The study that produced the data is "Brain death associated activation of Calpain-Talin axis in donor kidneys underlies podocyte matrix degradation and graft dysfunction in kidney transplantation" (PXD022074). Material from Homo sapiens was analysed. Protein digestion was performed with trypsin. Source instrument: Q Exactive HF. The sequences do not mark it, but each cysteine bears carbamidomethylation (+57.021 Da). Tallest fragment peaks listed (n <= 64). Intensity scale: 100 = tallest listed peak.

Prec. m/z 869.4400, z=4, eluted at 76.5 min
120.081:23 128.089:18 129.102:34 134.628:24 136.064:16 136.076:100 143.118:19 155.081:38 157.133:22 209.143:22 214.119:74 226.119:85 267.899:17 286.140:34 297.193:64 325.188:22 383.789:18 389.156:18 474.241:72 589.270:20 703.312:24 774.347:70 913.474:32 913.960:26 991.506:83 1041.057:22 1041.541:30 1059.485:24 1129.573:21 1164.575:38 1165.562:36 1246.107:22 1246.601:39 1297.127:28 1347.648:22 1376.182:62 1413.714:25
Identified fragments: y(4) (474.241), y(5) (589.270), y(6) (703.312), y(7) (774.347), y(10) (1129.573), y(16)(2+) (913.474), y(18)(2+) (991.506), y(19)(2+) (1041.057), y(21)(2+) (1164.575), y(22)(2+) (1246.107), b(3) (214.119), int(GID) (286.140), immonium F (120.081), immonium Y (136.076), y(22)(2+) 13C (1246.601)
Call: AAAIGIDLGTTYSCVGVFQHGKVEIIANDQGNR - 0.90
Chemical formula: C150H240N44O49S
Explained intensity: 50%
Backbone bonds with an ion: 11 of 32
Protein: Heat shock 70 kDa protein 1A (HSPA1A, P0DMV8)